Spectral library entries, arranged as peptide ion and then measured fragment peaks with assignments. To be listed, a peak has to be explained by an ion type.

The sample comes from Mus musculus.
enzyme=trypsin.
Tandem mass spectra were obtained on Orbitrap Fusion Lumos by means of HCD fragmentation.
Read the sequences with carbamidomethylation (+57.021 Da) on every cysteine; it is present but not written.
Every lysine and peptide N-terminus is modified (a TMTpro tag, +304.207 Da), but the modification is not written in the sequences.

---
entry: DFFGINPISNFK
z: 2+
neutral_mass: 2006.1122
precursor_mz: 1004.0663
mz: [420.242, 771.402, 998.528, 1009.605, 451.322, 799.464, 714.381, 884.484, 856.488, 305.215, 567.311, 712.433, 686.382, 598.390, 1123.640, 539.313, 970.528, 325.188, 1095.577, 1105.626, 1208.666, 212.103]
intensity: [100, 99, 99, 64, 51, 51, 44, 39, 37, 36, 35, 29, 28, 27, 20, 19, 11, 11, 10, 10, 9, 8]
ann: ["b1", "b4", "b6", "y6", "y1", "y4", "b3", "b5", "a5", "tag ion", "b2", "y3", "a3", "y2", "y7", "a2", "a6", "int(INP)", "b7", "y7-H2O", "b8", "int(NP)"]
Conf.: 0.99

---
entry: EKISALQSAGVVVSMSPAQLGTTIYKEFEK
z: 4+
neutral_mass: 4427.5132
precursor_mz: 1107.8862
mz: [797.475, 847.512, 847.012, 897.048, 689.931, 896.543, 733.451, 1117.635, 768.966, 759.960, 625.902, 569.361, 297.156, 1117.138, 946.581, 451.320, 727.431, 856.476, 969.062, 913.029, 490.324, 580.364, 866.561, 912.529, 305.215, 946.079, 979.641, 726.426, 724.441, 1137.714, 981.093, 1160.655, 788.465, 433.784, 216.098, 306.111]
intensity: [100, 91, 71, 69, 60, 48, 35, 35, 30, 27, 26, 26, 25, 23, 21, 21, 20, 18, 18, 16, 15, 13, 12, 12, 12, 11, 10, 10, 9, 9, 9, 9, 9, 8, 8, 7]
ann: ["b10++", "b11++ isotope", "b11++", "b12++ isotope", "b7++", "b12++", "b8++", "y14++ isotope", "b9++", "b9-H2O++", "b6++", "b5++", "int(PAQ)", "y14++", "b13++ isotope", "y1", "y3", "y4", "y11++", "y10++ isotope", "b3++", "y2", "b2", "y10++", "tag ion", "b13++", "b3", "y6++", "b8-H2O++", "b5", "b14-NH3++", "y15++", "b10-H2O++", "b2++", "int(QS)", "int(SMS)"]
Conf.: 0.99